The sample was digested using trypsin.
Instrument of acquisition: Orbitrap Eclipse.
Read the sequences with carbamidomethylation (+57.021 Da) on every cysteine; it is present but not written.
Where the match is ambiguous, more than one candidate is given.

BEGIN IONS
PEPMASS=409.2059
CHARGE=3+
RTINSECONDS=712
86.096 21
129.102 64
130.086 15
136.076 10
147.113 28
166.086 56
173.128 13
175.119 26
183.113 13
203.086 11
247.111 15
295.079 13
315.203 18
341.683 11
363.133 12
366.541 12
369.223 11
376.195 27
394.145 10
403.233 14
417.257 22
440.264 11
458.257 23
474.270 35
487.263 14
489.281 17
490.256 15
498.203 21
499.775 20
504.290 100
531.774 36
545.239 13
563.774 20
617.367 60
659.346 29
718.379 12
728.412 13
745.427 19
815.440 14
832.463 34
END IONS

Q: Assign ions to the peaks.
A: 147.113 y1 +K, 417.257 y3 +NR, 504.290 y4 +S, 617.367 y5 +L, 745.427 y6 +Q, 832.463 y7 +S, 490.256 y8(2+) +M[Oxidation], 563.774 y9(2+) +M[Oxidation], 247.111 b2 +VM[Oxidation], 394.145 b3 +M[Oxidation], 129.102 y1-H2O, 130.086 y1-NH3, 487.263 y4-NH3, 728.412 y6-NH3, 815.440 y7-NH3, 458.257 y8-CH4SO(2+), 531.774 y9-CH4SO(2+), 183.113 b2-CH4SO, 545.239 b5-CH4SO, 295.079 internal M[Oxidation]M[Oxidation], 363.133 internal M[Oxidation]SQ, 86.096 immonium L/I

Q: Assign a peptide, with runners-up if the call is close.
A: {"VM[Oxidation]M[Oxidation]SQLSNRK": 0.99}

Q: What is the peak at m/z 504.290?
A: For m/z 504.290, the assignment is y4: the last 4 residues (SNRK), charge 1+.

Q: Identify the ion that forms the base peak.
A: What appears at m/z 504.290 is y4, namely the last 4 residues (SNRK), charge 1+.